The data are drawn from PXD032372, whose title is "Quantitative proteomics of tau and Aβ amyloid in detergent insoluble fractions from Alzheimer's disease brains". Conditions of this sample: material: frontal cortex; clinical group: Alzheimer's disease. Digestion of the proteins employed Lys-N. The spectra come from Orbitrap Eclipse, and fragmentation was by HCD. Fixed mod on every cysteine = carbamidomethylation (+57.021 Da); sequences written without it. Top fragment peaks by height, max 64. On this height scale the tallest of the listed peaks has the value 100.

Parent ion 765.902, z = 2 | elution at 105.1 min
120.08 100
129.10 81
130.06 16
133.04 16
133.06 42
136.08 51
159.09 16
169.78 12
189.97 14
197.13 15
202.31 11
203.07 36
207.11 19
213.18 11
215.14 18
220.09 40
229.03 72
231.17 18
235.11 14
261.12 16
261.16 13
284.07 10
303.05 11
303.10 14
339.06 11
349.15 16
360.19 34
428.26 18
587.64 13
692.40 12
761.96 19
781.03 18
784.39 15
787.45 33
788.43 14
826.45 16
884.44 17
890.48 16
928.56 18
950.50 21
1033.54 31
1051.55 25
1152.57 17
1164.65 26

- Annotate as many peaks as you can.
  133.06 (y1+); 220.09 (y2+); 428.26 (b3+); 787.45 (b6+); 950.50 (b7+); 1051.55 (b8+); 1164.65 (b9+); 203.07 (y2-NH3+); 349.15 (y3-H2O+); 1033.54 (b8-H2O+); 197.13 (internal TL-H2O); 215.14 (internal TL); 261.12 (internal PY); 261.16 (internal LF); 360.19 (internal PYV); 120.08 (imm. F); 136.08 (imm. Y); 159.09 (imm. W)

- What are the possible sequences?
  KIWPYVYTLFSN (prob. 0.99)

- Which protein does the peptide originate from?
  Adenylate kinase 4, mitochondrial (AK4, P27144), residues 201 to 212.

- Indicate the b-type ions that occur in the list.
  b3, b6, b7, b8 and b9.

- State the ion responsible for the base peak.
  The peak at m/z 120.08 belongs to imm. F, i.e. the immonium ion of phenylalanine.